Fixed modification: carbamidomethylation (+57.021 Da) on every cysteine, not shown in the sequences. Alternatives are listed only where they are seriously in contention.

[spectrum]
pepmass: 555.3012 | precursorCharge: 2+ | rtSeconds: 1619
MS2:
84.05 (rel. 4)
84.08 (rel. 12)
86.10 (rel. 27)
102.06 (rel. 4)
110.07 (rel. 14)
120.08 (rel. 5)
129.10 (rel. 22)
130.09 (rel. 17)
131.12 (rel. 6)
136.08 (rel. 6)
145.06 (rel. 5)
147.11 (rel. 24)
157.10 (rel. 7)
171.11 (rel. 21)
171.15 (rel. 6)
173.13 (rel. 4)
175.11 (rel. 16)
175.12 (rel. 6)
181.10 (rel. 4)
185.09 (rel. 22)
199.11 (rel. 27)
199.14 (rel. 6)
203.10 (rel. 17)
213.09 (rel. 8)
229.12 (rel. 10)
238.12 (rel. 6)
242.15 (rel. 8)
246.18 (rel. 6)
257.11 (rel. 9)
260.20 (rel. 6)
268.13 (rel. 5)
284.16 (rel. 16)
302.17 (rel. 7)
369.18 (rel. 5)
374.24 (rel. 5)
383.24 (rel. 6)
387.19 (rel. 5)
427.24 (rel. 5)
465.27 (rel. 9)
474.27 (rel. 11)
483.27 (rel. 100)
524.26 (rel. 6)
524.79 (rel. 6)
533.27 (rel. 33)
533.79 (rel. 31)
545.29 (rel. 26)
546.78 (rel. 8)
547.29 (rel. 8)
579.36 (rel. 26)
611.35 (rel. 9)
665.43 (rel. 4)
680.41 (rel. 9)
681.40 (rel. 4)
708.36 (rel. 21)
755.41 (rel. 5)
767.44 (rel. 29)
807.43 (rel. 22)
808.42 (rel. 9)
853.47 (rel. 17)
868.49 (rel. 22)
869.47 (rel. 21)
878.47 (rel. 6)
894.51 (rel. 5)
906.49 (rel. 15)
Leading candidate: (carb)-TPTSTPVHVK, almost certain, 99%
Formula: C48H80N14O16 | Error: +0.2 ppm | Intensity explained: 36% | From protein: YEATS domain-containing protein 2 (YEATS2, Q9ULM3) | Location: 478-487
Assigned peaks: 84.08 Imm-K-NH3, 110.07 Imm-H, 129.10 y1-H2O, 130.09 y1-NH3, 145.06 b1, 147.11 y1, 246.18 y2, 383.24 y3, 387.19 internal PTST, 474.27 y9-H2O++, 483.27 y9++, 579.36 y5, 680.41 y6, 767.44 y7, 868.49 y8

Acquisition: The sample under study is from Homo sapiens. The digesting enzyme was trypsin. The data were collected using HCD fragmentation.